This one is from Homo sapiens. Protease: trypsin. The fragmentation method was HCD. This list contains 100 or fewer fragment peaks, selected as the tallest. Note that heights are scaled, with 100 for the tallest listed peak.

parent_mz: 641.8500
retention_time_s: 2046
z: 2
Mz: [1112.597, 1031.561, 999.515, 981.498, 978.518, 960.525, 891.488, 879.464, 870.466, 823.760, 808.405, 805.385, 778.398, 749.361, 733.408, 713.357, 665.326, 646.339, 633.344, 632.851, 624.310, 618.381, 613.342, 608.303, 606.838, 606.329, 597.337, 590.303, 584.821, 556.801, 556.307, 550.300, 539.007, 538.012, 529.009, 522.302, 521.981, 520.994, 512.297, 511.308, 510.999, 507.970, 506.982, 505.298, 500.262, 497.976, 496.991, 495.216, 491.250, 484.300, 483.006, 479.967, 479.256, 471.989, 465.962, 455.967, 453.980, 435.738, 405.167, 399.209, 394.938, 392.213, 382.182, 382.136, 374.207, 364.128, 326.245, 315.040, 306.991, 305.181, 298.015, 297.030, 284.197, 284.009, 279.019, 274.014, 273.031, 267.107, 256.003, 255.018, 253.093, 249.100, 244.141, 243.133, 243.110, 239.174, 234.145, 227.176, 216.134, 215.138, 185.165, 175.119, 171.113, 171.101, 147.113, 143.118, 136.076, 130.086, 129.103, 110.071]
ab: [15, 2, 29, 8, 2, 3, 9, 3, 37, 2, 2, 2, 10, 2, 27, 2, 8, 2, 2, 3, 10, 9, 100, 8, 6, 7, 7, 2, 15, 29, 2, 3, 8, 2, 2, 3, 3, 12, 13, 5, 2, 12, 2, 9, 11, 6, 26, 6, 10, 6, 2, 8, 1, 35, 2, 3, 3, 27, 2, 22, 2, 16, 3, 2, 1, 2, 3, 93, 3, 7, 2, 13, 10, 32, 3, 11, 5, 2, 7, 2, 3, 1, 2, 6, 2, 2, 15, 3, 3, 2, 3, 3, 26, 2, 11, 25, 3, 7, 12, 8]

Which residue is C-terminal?
Lysine, written K.

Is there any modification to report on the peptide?
Yes. Reportable: deamidation on N6.

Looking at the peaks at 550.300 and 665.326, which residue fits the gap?
Observed 115.026, residue mass 115.027, matched to asparagine (N) with deamidation.

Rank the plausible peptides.
1) AVIEHN(deam)LLSASK (0.90)

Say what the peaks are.
147.113,y1
234.145,y2
305.181,y3
392.213,y4
505.298,y5
618.381,y6
733.408,y7
870.466,y8
435.738,y8(2+)
999.515,y9
500.262,y9(2+)
1112.597,y10
556.801,y10(2+)
606.329,y11(2+)
171.113,b2
284.197,b3
550.300,b5
665.326,b6
891.488,b8
978.518,b9
129.103,y1-H2O
130.086,y1-NH3
216.134,y2-H2O
374.207,y4-H2O
981.498,y9-H2O
491.250,y9-H2O(2+)
597.337,y11-H2O(2+)
960.525,b9-H2O
1031.561,b10-H2O
143.118,a2
522.302,a5
632.851,precursor-H2O(2+)
633.344,precursor-NH3(2+)
215.138,int. IE-CO
227.176,int. LL
243.133,int. IE
249.100,int. EH-H2O
253.093,int. HN(deam)
267.107,int. EH
364.128,int. EHN(deam)-H2O
382.136,int. EHN(deam)
495.216,int. IEHN(deam)
110.071,H immonium

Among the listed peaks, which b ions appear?
b2, b3, b5, b6, b8 and b9.

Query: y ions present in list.
y1, y2, y3, y4, y5, y6, y7, y8, y9, y10 and y11.

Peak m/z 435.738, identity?
m/z 435.738 is y8(2+): the last 8 residues (HNLLSASK), charge 2+.

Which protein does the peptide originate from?
COP9 signalosome complex subunit 4 (COPS4, Q9BT78), residues 303 to 314.